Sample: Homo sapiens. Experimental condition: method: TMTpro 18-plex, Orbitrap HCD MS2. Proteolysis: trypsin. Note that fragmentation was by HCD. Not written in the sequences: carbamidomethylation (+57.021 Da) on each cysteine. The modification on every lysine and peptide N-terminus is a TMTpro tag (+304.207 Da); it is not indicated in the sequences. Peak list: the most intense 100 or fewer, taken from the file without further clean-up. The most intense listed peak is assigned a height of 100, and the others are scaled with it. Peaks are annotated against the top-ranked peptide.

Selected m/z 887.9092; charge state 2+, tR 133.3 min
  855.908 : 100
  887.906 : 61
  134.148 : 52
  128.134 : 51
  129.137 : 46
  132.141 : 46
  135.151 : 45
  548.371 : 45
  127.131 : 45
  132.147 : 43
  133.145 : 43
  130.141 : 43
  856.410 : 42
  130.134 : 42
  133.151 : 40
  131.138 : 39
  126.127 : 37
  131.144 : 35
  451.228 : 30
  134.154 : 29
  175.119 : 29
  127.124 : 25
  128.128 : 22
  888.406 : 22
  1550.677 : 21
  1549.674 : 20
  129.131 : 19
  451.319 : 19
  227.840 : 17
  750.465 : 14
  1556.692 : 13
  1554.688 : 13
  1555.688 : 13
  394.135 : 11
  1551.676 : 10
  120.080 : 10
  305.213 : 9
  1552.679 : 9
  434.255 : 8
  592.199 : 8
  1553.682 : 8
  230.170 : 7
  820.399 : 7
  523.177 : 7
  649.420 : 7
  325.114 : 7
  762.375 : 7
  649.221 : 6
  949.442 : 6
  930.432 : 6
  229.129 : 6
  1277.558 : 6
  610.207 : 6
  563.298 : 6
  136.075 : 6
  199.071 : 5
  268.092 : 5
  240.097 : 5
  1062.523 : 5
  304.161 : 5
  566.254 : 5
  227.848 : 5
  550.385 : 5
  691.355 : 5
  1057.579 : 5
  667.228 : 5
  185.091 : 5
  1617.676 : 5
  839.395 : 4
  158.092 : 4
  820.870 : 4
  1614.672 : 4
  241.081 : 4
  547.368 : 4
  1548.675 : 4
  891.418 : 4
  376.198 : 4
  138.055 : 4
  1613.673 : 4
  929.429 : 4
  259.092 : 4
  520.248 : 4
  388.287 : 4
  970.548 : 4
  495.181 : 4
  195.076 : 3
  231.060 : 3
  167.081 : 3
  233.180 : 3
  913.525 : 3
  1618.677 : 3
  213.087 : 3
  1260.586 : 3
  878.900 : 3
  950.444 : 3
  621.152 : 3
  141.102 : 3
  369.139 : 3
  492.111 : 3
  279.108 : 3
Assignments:
175.12 → y1+ +R
304.16 → y2+ +E
451.23 → y3+ +F
566.25 → y4+ +D
434.26 → b1+ +E
563.30 → b2+ +E
691.36 → b3+ +Q
820.40 → b4+ +E
949.44 → b5+ +E
1062.52 → b6+ +L
158.09 → y1-NH3+
762.38 → y6-CH4SO+
891.42 → y7-CH4SO+
1277.56 → y10-CH4SO+
1260.59 → b8-CH4SO+
855.91 → precursor-CH4SO++
878.90 → precursor-H2O++
887.91 → precursor++
120.08 → immonium F
305.21 → tag ion
126.13 → reporter ion
127.12 → reporter ion
127.13 → reporter ion
128.13 → reporter ion
128.13 → reporter ion
129.13 → reporter ion
129.14 → reporter ion
130.13 → reporter ion
130.14 → reporter ion
131.14 → reporter ion
131.14 → reporter ion
132.14 → reporter ion
132.15 → reporter ion
133.15 → reporter ion
133.15 → reporter ion
134.15 → reporter ion
134.15 → reporter ion
135.15 → reporter ion
856.41 → precursor-CH4SO++ M+1
888.41 → precursor++ M+1
950.44 → b5+ M+1
Best hit: EEQEELM(ox)DFER
Estimated confidence: secure, 99%
Matched intensity: 72% | Bonds covered: 10 of 10 | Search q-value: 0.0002 | From protein: U4/U6.U5 tri-snRNP-associated protein 1 (SART1, O43290) | Residues: 576-586 | Measured neutral mass: 1773.804 Da | Residues the ladder does not order: none